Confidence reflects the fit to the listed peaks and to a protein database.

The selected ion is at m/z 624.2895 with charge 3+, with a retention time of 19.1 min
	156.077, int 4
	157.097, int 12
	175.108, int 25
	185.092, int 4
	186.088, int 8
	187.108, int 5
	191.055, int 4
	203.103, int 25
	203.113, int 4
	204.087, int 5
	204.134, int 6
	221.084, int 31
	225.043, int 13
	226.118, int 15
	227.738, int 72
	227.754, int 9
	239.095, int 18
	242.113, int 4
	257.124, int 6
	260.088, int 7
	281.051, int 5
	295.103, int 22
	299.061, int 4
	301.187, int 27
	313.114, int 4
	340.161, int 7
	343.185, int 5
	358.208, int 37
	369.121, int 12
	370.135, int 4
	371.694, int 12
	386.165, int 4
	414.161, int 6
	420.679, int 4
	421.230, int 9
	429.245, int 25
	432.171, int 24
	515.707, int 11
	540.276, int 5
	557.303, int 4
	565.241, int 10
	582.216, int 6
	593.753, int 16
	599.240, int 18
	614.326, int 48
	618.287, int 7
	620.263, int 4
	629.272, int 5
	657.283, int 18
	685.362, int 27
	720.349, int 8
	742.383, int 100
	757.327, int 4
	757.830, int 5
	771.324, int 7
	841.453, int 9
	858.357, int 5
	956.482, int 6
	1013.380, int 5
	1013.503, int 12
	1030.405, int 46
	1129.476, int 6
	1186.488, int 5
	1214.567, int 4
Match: TTGGDPQNSGDVGAGQAGPGK (prob. 0.99)
Modifications: none
Chemical formula: C74H119N25O32
Calculated mass: 1869.8453 Da
Precursor mass error: +0.7 ppm
Bond coverage: 15 of 20
Observed mass: 1869.847 Da
Fragment assignments: 157.10 = VG internal, 175.11 = a2, 185.09 = b2-18, 186.09 = GQ internal, 187.11 = y2-17, 203.10 = b2, 204.13 = y2, 226.12 = PQ internal, 242.11 = b3-18, 257.12 = AGQ internal, 260.09 = SGD internal, 301.19 = y3, 340.16 = PQN internal, 343.19 = y8^2, 358.21 = y4, 371.69 = y9^2, 414.16 = b5-18, 421.23 = y10^2, 429.25 = y5, 432.17 = b5, 540.28 = y6-17, 557.30 = y6, 599.24 = PQNSGD internal, 614.33 = y7, 618.29 = precursor-18^3, 657.28 = b7, 685.36 = y8, 720.35 = y16^2, 742.38 = y9, 771.32 = b8, 841.45 = y10, 858.36 = b9, 956.48 = y11, 1013.38 = b11-17, 1013.50 = y12, 1030.41 = b11, 1129.48 = b12, 1186.49 = b13, 1214.57 = y14

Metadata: Proteins were proteolysed with trypsin. Fragmentation by HCD.